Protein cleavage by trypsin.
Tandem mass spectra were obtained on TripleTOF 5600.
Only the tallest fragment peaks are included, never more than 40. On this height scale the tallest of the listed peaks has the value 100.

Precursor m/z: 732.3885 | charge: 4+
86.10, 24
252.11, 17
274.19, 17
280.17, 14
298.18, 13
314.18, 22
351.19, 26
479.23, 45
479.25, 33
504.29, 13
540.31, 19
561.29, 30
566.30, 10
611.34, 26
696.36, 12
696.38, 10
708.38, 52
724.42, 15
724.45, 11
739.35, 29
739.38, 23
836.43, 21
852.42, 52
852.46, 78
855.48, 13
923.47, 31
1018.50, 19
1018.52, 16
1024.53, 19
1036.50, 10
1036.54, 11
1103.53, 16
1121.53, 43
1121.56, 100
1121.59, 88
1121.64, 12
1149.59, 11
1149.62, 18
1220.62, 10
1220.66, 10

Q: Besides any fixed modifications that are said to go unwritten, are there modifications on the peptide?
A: Modifications to report: none.

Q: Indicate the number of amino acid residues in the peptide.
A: 26 residues.

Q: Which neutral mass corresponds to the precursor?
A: 2925.525 Da, i.e. (m/z − 1.00728) × 4.

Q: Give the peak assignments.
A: 86.10 imm(L/I) | 252.11 b2 | 274.19 y2 | 479.23 b4 | 561.29 y10++ | 566.30 b10-H2O++ | 611.34 internal-PSILEA | 696.36 b12++ | 708.38 y6 | 739.35 b6 | 836.43 y7 | 852.42 b7 | 923.47 y8 | 1018.50 b9-H2O | 1024.53 y9 | 1036.54 b9 | 1103.53 y10-H2O | 1121.56 y10 | 1149.59 b10 | 1220.62 y11

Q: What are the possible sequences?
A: NHVQPYIPSILEALMVPTSQGFTEVR, 99%